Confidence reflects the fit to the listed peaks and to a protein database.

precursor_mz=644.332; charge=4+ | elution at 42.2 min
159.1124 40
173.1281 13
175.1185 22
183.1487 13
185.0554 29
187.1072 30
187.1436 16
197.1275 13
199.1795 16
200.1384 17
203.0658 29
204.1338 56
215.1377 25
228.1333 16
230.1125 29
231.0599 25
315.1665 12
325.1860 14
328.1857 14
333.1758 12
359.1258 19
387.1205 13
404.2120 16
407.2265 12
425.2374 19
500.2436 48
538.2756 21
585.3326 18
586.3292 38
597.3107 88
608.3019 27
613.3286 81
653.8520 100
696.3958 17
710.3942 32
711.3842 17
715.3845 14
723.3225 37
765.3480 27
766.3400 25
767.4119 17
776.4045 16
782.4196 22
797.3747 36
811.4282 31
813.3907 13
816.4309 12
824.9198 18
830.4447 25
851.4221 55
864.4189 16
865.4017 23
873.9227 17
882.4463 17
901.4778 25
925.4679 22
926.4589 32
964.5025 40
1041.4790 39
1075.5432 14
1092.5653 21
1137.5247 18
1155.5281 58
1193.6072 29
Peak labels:
y2-NH3 187.1072
internal-LT-CO 187.1436
internal-LT-H2O 197.1275
internal-NL-CO 200.1384
a2 203.0658
y2 204.1338
internal-LT 215.1377
internal-NL 228.1333
internal-TQ 230.1125
b2 231.0599
y3-H2O 315.1665
y3 333.1758
y4 404.2120
b4 500.2436
y10-NH3 2+ 538.2756
a5 585.3326
y11 2+ 597.3107
y6 608.3019
b5 613.3286
y12 2+ 653.8520
y7 723.3225
y14 2+ 767.4119
b7 811.4282
y15 2+ 824.9198
y8 851.4221
y16-NH3 2+ 873.9227
y16 2+ 882.4463
b8 926.4589
y9 964.5025
b9 1041.4790
y10-NH3 1075.5432
y10 1092.5653
b10-H2O 1137.5247
b10 1155.5281
y11 1193.6072
Best hit: DDLRLPTDDNLLTQIKDGFAEGK
Certainty: 99%
Formula: C111H180N30O40 | Matched intensity: 65% | Cleavages seen: 17 of 22

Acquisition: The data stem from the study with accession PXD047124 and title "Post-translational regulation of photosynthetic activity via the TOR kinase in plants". The sample was sourced from Nicotiana benthamiana. Sample conditions: material: leaf; treatment: AZD-8055 (TOR inhibitor); dose: 10 µM. The peptides result from digestion with trypsin. MS instrument: Q Exactive | fragmentation: HCD.